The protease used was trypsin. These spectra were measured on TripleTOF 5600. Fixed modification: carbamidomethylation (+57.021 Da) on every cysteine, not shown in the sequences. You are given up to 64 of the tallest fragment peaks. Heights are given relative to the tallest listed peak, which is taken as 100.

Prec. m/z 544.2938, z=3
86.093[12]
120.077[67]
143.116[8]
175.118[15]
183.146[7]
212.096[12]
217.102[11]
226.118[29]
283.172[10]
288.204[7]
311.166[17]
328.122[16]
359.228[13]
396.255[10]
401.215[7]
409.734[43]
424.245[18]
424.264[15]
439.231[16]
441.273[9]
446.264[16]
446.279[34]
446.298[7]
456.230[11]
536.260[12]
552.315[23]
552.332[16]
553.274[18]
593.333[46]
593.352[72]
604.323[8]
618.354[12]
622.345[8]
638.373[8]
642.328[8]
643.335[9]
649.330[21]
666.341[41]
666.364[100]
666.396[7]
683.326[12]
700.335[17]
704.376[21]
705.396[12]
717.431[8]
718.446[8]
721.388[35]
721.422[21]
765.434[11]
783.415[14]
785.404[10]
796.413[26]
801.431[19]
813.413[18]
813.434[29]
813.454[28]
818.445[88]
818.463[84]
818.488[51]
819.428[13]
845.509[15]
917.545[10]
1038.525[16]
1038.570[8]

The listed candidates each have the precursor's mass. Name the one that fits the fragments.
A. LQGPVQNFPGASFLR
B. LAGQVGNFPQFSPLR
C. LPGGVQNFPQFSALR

Candidate C.

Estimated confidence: almost certain
Annotated peaks:
86.09  imm L/I
175.12  y1
183.15  a2
226.12  internal-PQ
288.20  y2
401.22  y7-NH3++
409.73  y7++
424.26  b5
439.23  internal-PGGVQ
446.28  y4
552.32  b6
553.27  internal-PGGVQN
593.33  y5
604.32  y10++
649.33  b7-NH3
666.36  b7
704.38  y6-NH3
721.39  y6
796.41  b8-NH3
801.43  y7-NH3
813.43  b8
818.45  y7
1038.53  b10